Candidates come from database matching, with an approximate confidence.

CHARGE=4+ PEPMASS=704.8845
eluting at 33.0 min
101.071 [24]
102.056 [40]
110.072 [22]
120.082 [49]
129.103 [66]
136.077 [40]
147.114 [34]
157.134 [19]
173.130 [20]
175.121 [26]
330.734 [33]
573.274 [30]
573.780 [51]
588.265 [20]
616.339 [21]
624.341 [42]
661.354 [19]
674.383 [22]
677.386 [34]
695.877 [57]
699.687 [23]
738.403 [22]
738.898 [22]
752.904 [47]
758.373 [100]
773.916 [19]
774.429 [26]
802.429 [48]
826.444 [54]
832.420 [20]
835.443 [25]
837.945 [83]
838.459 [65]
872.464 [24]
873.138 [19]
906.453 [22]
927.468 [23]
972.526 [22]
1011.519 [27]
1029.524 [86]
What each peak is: 147.11 [y1+ +K]; 588.27 [y4+ +DYY]; 758.37 [y6+ +GI]; 1029.52 [y9+ +GTI]; 624.34 [b12++]; 738.40 [b14++ +VE]; 773.92 [b15++ +A]; 802.43 [b16++ +G]; 837.95 [b17++ +A]; 129.10 [y1-H2O+]; 1011.52 [y9-H2O+]; 927.47 [y18-H2O++]; 102.06 [immonium E]; 110.07 [immonium H]; 136.08 [immonium Y]; 738.90 [b14++ isotope]
Suggested sequence: HKLPVIAGESNTVEAGALGTIGIDYYK (prob. 0.90)
PTMs: none
Formula: C127H202N32O40
Bond coverage: 9 of 26
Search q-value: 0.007
From protein: Putative ABC transport system substrate-binding protein (SAMN02745219_02680, A0A1M6JRJ3)
Position in protein: 246-272
Measured neutral mass: 2815.509 Da

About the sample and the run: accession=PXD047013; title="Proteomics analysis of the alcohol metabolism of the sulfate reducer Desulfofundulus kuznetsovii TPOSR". The sample analysed here came from Desulfofundulus sp. TPOSR. Experimental condition: strain: TPOSR (DSM 110707); genome: GCF_011393055.1; material: cells; treatment: lactate (20 mM) as electron donor; time: mid-exponential phase. Proteolysis was carried out with trypsin. The measurements used Orbitrap Exploris 480 as the mass spectrometer and HCD for fragmentation.